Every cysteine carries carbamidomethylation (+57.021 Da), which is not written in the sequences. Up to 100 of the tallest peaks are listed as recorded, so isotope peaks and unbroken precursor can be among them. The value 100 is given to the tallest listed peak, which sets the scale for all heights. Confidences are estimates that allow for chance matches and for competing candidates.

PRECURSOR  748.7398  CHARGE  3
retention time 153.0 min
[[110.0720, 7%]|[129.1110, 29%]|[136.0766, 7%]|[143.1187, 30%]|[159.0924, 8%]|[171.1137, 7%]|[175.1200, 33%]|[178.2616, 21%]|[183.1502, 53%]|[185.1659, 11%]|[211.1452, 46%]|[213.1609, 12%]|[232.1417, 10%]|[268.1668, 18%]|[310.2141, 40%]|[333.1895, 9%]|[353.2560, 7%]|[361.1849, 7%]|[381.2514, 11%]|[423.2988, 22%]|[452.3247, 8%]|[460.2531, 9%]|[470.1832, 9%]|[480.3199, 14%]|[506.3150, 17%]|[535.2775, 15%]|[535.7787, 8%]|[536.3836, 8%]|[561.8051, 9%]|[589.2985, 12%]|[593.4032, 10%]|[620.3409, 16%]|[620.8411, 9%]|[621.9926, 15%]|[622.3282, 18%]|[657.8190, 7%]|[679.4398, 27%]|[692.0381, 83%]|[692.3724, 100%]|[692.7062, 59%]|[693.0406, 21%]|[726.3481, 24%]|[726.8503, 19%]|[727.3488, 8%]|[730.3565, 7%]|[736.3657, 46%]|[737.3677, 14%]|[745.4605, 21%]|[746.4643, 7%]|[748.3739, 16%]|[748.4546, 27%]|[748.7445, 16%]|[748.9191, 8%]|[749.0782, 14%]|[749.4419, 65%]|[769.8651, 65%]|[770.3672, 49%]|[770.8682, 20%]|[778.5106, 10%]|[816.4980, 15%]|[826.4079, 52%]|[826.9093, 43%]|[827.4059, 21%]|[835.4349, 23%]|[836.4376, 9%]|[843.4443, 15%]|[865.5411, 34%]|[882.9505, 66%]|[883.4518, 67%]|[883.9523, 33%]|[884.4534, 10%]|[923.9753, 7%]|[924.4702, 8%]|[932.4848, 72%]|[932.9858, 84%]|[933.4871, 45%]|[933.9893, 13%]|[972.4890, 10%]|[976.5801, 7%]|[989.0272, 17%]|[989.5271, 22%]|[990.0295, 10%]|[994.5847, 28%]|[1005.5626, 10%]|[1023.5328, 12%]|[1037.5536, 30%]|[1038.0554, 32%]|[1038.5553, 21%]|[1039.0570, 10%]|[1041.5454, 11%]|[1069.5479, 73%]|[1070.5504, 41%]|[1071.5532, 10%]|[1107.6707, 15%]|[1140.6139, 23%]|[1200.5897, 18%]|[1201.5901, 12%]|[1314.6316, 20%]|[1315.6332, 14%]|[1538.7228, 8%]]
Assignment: GLPIVLISHNMPHVFEVADR
Estimated probability: 0.99
Modified residues: none
Explained intensity: 78%
Bond coverage: 17 of 19
Source protein: Fructose ABC transporter, ATP-binding protein (frcA, Q2KCZ8)
Observed mass: 2243.198 Da
Order not fixed by the main ion series: G1-L2, A18-D19
Peak assignments:
110.0720	Imm-H
143.1187	a2
171.1137	b2
175.1200	y1
183.1502	int. LP-CO
185.1659	int. IV-CO
211.1452	int. LP
213.1609	int. IV
268.1668	b3
310.2141	int. PIV
353.2560	a4
361.1849	y3
381.2514	b4
423.2988	int. LPIV
452.3247	a5
460.2531	y4
470.1832	int. SHNM
480.3199	b5
535.2775	y9++
535.7787	y9++ 13C
536.3836	int. PIVLI
589.2985	y5
593.4032	b6
657.8190	y11++
692.0381	y18+++
692.3724	y18+++ 13C
692.7062	y18+++ 13C2
693.0406	y18+++ 13C3
726.3481	y12++
726.8503	y12++ 13C
727.3488	y12++ 13C2
736.3657	y6
737.3677	y6 13C
748.7445	precursor+++
749.0782	precursor+++ 13C
769.8651	y13++
770.3672	y13++ 13C
770.8682	y13++ 13C2
826.4079	y14++
826.9093	y14++ 13C
827.4059	y14++ 13C2
835.4349	y7
836.4376	y7 13C
882.9505	y15++
883.4518	y15++ 13C
883.9523	y15++ 13C2
884.4534	y15++ 13C3
923.9753	y16-NH3++
924.4702	y16-NH3++ 13C
932.4848	y16++
932.9858	y16++ 13C
933.4871	y16++ 13C2
933.9893	y16++ 13C3
972.4890	y8
989.0272	y17++
989.5271	y17++ 13C
990.0295	y17++ 13C2
1037.5536	y18++
1038.0554	y18++ 13C
1038.5553	y18++ 13C2
1039.0570	y18++ 13C3
1069.5479	y9
1070.5504	y9 13C
1071.5532	y9 13C2
1200.5897	y10
1201.5901	y10 13C
1314.6316	y11
1315.6332	y11 13C
1538.7228	y13

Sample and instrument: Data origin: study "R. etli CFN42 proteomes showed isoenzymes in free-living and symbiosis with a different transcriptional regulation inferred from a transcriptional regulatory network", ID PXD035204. The sample analysed here came from Rhizobium etli CFN 42. Sample details: strain: CFN42; material: bacteroids from root nodules; setting: symbiosis with Phaseolus vulgaris; time: 18 days post-inoculation. Digestion was done with trypsin. The spectra come from LTQ, and fragmentation was by HCD.